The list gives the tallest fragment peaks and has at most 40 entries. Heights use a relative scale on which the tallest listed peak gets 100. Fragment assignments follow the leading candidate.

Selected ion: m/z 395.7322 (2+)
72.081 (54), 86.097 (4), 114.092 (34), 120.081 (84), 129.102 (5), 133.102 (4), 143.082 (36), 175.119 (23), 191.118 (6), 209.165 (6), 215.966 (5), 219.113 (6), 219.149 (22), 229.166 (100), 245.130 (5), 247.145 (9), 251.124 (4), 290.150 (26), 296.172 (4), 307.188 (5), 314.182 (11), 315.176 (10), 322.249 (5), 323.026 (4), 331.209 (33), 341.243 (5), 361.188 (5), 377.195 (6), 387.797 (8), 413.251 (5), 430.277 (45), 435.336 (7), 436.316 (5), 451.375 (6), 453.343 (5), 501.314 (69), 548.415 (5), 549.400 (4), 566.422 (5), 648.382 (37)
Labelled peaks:
175.119: y1 +R
331.209: y3 +GV
430.277: y4 +V
501.314: y5 +A
648.382: y6 +F
143.082: b1 +(carb)-V
290.150: b2 +F
361.188: b3 +A
314.182: y3-NH3
413.251: y4-NH3
191.118: internal FA-CO
219.113: internal FA
72.081: Imm-V
120.081: Imm-F
Proposed peptides:
1) (carb)-VFAVGVR (good)
Mods: carbamylation on the N-terminus
Elemental formula: C36H59N11O9
Theoretical neutral mass: 789.4497 Da
Mass error: +0.2 ppm
Share of listed intensity explained: 61%
Cleavages seen: 5 of 6
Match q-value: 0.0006
Measured neutral mass: 789.450 Da

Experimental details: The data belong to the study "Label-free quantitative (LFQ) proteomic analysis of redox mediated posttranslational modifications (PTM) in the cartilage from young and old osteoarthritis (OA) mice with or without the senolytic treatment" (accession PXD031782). Species sampled: Mus musculus. The digestion used trypsin. The mass spectrometer was Q Exactive HF.